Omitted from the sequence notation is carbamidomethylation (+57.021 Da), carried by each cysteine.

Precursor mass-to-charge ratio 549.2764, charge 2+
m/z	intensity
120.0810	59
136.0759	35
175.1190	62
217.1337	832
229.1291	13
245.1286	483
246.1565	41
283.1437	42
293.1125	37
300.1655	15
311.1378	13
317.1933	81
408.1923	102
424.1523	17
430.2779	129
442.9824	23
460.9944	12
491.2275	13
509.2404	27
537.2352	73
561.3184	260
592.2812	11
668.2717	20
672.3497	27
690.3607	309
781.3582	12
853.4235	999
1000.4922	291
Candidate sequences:
* PFYEMLAAR [99%]
Elemental formula: C51H76N12O13S
Calculated mass: 1096.5376 Da
Mass error: +0.6 ppm
Intensity explained: 99%
Measured neutral mass: 1096.538 Da
Residues the ladder does not order: none
Fragment ions: 853.4235 -> y7, 217.1337 -> a2, 245.1286 -> b2, 690.3607 -> y6, 1000.4922 -> y8, 561.3184 -> y5, 430.2779 -> y4, 408.1923 -> b3, 317.1933 -> y3, 537.2352 -> b4, 175.1190 -> y1, 120.0810 -> imm F, 283.1437 -> internal-FY-28, 246.1565 -> y2, 293.1125 -> internal-YE, 136.0759 -> imm Y, 509.2404 -> a4, 672.3497 -> y6-18, 668.2717 -> b5, 424.1523 -> internal-YEM, 300.1655 -> y3-17, 311.1378 -> internal-FY, 229.1291 -> y2-17, 781.3582 -> b6

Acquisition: This sample is of Homo sapiens origin. Peptide fragmentation: HCD.